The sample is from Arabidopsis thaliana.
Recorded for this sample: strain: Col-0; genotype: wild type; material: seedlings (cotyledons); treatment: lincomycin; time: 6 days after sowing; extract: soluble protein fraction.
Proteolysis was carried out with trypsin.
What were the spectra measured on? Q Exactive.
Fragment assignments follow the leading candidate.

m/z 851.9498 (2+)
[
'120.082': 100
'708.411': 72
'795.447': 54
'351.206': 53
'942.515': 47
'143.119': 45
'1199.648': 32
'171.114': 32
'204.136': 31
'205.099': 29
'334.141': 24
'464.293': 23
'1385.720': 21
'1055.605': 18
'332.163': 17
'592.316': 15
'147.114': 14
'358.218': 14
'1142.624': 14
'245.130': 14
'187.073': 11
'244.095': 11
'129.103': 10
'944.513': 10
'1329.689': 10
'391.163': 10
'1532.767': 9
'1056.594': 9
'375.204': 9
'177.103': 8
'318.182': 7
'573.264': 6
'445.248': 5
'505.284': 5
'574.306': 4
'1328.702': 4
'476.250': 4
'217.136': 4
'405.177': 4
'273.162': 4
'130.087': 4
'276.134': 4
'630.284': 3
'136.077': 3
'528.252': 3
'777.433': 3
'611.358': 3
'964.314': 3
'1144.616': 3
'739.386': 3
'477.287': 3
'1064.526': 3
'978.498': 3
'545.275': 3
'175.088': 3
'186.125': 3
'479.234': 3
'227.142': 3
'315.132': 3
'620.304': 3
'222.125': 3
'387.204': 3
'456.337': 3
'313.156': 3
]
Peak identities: {"F immonium": 120.082, "y1-H2O": 129.103, "y1-NH3": 130.087, "a2": 143.119, "y1": 147.114, "b2": 171.114, "FG-CO internal": 177.103, "y2-H2O": 186.125, "GE internal": 187.073, "y2": 204.136, "FG internal": 205.099, "PF-CO internal": 217.136, "GEG internal": 244.095, "PF internal": 245.130, "b3": 318.182, "FSP internal": 332.163, "FGE internal": 334.141, "y3": 351.206, "PFL internal": 358.218, "b4": 375.204, "FGEG internal": 391.163, "LFSP internal": 445.248, "y4": 464.293, "FSPF internal": 479.234, "PFLF internal": 505.284, "y5": 611.358, "b7-H2O": 630.284, "y6": 708.411, "y7-H2O": 777.433, "y7": 795.447, "y8": 942.515, "y9": 1055.605, "y10": 1142.624, "y11": 1199.648, "y12": 1328.702, "y13": 1385.720, "y14": 1532.767}
Sequence: AVFGEGSLFSPFLFGK (confidence 0.99)
Modified residues: none
Elemental formula: C84H119N17O21
Calculated mass: 1701.8766 Da
Precursor mass error: +4.9 ppm
Explained intensity: 87%
Neutral mass: 1701.885 Da